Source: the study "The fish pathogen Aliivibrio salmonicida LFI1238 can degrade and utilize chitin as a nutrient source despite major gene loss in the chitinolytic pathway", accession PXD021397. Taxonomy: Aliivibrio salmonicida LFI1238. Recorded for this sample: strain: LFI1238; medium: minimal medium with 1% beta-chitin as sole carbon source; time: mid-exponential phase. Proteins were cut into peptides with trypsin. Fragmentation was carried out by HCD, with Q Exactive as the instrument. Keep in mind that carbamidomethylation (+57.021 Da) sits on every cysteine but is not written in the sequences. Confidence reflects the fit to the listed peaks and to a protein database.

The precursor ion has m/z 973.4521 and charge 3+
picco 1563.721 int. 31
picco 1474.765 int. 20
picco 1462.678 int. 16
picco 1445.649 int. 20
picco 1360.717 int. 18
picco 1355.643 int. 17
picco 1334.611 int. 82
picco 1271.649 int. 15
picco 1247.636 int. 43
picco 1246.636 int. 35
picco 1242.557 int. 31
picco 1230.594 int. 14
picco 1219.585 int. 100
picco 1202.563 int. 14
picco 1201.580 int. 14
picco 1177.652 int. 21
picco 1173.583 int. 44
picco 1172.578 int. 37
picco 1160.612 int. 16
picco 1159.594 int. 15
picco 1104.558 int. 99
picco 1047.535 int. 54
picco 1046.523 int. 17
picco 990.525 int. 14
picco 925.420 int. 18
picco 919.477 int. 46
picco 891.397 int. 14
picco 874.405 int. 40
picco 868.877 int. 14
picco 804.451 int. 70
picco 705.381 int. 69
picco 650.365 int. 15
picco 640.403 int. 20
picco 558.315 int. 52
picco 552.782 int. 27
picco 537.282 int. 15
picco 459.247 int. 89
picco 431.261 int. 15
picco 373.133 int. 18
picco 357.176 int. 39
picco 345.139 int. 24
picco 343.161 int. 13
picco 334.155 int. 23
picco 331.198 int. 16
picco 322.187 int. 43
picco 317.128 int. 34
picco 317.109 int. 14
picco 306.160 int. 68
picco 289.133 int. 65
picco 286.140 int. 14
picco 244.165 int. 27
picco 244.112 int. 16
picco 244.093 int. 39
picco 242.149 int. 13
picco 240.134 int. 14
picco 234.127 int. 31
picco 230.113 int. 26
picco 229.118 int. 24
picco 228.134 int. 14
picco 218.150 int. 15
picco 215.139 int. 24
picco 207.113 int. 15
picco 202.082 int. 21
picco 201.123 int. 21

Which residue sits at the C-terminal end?
It is arginine (R).

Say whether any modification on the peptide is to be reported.
Yes, it carries deamidation on N15.

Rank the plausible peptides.
  WFNEEKGFGFITQDN(deam)GGADVFVHFR - high

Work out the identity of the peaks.
215.139 [int(IT)], 230.113 [int(TQ)], 244.093 [int(NE)], 286.140 [int(ADV)], 306.160 [a2], 322.187 [y2], 334.155 [b2], 343.161 [int(GADV)], 345.139 [int(TQD)], 373.133 [int(NEE)], 459.247 [y3], 552.782 [y10++], 558.315 [y4], 705.381 [y5], 804.451 [y6], 891.397 [b7], 919.477 [y7], 1047.535 [y9], 1104.558 [y10], 1201.580 [y11-H2O], 1202.563 [y11-NH3], 1219.585 [y11], 1242.557 [b10], 1334.611 [y12], 1355.643 [b11], 1445.649 [y13-NH3], 1462.678 [y13], 1563.721 [y14]

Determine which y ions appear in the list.
y2, y3, y4, y5, y6, y7, y9, y10, y11, y12, y13 and y14.

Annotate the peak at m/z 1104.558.
m/z 1104.558 corresponds to y10, i.e. the last 10 residues (GGADVFVHFR), charge 1+.

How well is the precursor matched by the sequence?
The m/z calculates to 973.4559, so the error is -3.9 ppm.